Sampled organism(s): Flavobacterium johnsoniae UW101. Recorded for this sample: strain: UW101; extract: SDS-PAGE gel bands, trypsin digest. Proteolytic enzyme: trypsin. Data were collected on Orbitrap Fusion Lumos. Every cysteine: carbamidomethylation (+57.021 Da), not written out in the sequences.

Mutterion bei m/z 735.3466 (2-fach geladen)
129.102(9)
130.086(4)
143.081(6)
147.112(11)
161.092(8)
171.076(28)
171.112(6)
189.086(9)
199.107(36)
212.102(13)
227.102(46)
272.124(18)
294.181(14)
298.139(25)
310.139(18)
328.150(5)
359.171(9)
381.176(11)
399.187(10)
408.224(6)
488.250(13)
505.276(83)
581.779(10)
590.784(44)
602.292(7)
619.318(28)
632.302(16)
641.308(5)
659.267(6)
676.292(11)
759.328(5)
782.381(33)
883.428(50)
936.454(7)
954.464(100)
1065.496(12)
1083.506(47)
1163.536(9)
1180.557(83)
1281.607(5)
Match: unknown
Observed mass: 1468.679 Da